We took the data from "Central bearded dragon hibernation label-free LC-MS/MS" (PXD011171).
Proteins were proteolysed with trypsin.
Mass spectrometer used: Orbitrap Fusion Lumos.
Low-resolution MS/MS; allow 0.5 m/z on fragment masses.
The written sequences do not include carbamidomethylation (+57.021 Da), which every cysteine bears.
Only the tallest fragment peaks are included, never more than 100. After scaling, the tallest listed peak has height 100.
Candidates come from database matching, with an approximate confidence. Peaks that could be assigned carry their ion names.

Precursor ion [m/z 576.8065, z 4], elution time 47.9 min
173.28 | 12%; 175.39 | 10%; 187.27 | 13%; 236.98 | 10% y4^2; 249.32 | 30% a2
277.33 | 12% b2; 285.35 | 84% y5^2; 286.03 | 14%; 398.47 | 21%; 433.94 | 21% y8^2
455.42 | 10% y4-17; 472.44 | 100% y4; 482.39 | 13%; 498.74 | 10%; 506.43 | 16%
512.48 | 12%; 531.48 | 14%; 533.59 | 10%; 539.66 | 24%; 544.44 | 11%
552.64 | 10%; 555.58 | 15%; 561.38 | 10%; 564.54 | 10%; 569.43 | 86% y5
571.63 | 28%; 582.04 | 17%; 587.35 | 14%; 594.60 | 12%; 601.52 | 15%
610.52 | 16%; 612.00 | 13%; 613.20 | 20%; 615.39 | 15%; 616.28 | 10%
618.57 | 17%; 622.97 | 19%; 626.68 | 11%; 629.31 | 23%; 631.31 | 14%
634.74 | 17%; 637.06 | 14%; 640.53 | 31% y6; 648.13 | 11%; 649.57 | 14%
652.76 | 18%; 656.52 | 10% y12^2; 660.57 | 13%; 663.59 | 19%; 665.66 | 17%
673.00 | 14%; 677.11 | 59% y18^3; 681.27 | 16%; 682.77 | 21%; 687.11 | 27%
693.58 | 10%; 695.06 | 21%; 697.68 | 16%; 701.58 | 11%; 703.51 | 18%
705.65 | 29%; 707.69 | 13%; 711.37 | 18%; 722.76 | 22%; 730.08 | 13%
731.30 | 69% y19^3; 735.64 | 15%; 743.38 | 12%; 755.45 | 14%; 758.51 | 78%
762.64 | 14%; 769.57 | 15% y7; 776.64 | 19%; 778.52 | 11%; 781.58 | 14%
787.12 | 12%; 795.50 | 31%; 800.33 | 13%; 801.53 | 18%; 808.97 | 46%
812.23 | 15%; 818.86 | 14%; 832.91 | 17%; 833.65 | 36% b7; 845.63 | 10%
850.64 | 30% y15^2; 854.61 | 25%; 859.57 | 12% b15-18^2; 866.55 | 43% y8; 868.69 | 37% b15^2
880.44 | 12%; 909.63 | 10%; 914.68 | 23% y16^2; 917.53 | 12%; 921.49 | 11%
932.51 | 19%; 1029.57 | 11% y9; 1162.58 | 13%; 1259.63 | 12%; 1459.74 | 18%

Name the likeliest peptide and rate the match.
IYSLKVECGPKYPEAPPTVR (0.99)

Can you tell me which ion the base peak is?
Peak m/z 472.44 -> y4: the last 4 residues (PTVR), charge 1+.

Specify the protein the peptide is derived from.
Ubiquitin-conjugating enzyme E2 variant 2 isoform X1 (UBE2V2, A0A6J0THV6), residues 61 to 80.

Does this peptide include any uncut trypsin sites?
2 skipped, after K5 and K11.